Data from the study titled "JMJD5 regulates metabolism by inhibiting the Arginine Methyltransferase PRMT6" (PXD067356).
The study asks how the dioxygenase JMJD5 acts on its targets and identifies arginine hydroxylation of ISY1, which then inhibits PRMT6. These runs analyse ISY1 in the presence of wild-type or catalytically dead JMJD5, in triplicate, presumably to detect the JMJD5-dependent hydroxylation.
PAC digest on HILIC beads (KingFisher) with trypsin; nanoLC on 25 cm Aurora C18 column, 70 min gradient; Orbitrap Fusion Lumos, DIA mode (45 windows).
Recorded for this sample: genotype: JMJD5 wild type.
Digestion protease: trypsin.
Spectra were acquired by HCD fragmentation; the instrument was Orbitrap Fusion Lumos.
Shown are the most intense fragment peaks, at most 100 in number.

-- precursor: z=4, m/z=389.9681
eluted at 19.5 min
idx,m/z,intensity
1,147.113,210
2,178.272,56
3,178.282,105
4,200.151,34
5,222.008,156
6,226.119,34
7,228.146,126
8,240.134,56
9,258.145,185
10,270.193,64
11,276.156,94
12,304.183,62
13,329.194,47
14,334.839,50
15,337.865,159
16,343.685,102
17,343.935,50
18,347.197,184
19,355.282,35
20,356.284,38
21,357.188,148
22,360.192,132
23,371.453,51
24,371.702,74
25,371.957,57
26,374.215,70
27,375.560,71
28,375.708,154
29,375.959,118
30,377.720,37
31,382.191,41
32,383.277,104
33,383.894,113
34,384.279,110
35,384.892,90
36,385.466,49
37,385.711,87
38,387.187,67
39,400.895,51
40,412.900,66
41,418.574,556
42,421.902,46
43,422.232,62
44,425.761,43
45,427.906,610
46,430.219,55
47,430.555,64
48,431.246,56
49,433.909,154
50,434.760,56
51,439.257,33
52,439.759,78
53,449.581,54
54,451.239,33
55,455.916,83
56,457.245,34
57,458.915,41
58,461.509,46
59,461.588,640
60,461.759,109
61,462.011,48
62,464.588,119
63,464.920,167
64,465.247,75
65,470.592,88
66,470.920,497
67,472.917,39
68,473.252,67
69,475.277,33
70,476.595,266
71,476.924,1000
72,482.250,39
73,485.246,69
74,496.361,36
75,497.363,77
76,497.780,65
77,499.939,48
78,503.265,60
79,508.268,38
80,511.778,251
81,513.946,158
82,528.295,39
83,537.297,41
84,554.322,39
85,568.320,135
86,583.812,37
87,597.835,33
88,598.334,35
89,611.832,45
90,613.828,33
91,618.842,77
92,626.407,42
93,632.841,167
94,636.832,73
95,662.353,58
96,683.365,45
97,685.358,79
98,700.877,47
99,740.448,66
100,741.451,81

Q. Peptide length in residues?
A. It contains 12 residues.

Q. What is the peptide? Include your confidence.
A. RAEQLRRELEEK - confident, 99%

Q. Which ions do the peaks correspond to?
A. {"y1": 147.113, "a2": 200.151, "b2": 228.146, "y2-H2O": 258.145, "y2": 276.156, "b7^3": 304.183, "a3": 329.194, "b8^3": 347.197, "b3": 357.188, "b6^2": 377.720, "b9^3": 384.892, "precursor-H2O^4": 385.466, "precursor-NH3^4": 385.711, "y3-H2O": 387.187, "y9^3": 400.895, "b10^3": 427.906, "b11^3": 470.920, "b4": 485.246, "b8-NH3^2": 511.778, "y8-NH3^2": 528.295, "b9-NH3^2": 568.320, "b5": 598.334, "b10-NH3^2": 632.841, "y11^2": 700.877}

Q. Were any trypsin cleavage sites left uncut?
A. Cleavage was missed after R1, R6 and R7, for a total of 3.

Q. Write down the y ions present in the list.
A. y1, y2, y9 and y11.

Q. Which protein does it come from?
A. Kinesin-like protein KIF3A (KIF3A, Q9Y496, Homo sapiens), residues 510 to 521.